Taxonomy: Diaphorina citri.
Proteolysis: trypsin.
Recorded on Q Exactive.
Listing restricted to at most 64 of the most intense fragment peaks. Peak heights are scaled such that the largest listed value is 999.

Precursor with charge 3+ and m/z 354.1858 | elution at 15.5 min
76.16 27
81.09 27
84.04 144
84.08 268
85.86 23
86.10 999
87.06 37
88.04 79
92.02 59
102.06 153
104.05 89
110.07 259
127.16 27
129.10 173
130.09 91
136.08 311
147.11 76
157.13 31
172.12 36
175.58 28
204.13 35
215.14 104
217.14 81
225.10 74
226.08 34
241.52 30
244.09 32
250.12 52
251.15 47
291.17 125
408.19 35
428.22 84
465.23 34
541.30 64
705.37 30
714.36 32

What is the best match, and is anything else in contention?
LENYLHSGK (0.99)

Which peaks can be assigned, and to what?
84.04 is imm E-H2O, 84.08 is imm K-NH3, 86.10 is imm L/I, 87.06 is imm N, 102.06 is imm E, 110.07 is imm H, 129.10 is y1-H2O, 130.09 is y1-NH3, 136.08 is imm Y, 147.11 is y1, 204.13 is y2, 215.14 is a2, 225.10 is internal HS, 226.08 is internal EN-H2O, 244.09 is internal EN, 251.15 is internal LH, 291.17 is y3, 428.22 is y4, 465.23 is y8-H2O^2+, 541.30 is y5

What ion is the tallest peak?
m/z 86.10 corresponds to imm L/I, i.e. the immonium ion of leucine or isoleucine.